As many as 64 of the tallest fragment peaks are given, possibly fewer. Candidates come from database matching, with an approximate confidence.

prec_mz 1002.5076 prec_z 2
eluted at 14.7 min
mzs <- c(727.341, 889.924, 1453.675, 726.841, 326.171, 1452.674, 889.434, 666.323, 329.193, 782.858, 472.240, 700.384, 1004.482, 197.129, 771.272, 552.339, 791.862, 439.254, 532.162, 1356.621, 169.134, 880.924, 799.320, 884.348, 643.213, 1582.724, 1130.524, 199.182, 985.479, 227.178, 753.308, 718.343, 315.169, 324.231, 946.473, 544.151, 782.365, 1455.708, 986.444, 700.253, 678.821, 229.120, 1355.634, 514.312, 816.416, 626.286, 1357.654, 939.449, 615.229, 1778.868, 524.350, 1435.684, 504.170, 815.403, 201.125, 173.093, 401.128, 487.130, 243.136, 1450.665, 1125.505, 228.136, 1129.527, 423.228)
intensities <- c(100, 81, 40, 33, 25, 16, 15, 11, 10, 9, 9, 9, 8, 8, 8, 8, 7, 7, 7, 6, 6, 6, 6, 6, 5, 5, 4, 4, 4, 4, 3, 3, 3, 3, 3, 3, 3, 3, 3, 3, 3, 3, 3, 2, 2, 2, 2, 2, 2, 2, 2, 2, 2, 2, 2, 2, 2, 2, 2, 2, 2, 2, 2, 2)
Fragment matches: y3+ +PGR = 329.193, y5+ +GK = 514.312, y7+ +GE = 700.384, y8+ +N(+0.98) = 815.403, y11+ +GQE = 1129.527, y13+ +PE = 1355.634, y14+ +P = 1452.674, y14++ = 726.841, y17++ +PVE = 889.434, b2+ +LL = 227.178, b3+ +P = 324.231, b5+ +VE = 552.339, y15-H2O++ = 782.365, y15-NH3++ = 782.858, y17-NH3++ = 880.924, a2+ = 199.182, a5+ = 524.350, int. EGK = 315.169, int. PVE = 326.171, int. PVEP = 423.228, int. LPVE = 439.254
Peptide matches: {"LLPVEPPEGQEN(+0.98)GEGKPGR": 0.98}
PTMs: deamidation on N12; Theoretical neutral mass: 2002.9960 Da; Share of listed intensity explained: 31%; Precursor neutral mass: 2003.001 Da; Residues whose order the peaks leave open: V4-E5, P7-E8, G9-E11, G13-E14, G15-K16, P17-R19

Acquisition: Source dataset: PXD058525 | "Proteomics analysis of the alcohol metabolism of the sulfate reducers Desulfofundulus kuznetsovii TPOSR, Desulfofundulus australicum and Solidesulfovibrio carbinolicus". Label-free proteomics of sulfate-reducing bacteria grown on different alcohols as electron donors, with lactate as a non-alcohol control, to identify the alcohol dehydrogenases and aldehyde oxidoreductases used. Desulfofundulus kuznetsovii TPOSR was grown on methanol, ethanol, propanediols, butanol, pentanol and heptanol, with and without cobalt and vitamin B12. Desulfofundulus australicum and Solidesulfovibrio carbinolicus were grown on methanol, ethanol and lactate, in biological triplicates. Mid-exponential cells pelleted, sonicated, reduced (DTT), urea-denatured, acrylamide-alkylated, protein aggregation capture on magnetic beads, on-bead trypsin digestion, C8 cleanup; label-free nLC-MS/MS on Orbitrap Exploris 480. Digestion protease: trypsin. Acquired on Orbitrap Exploris 480 with HCD.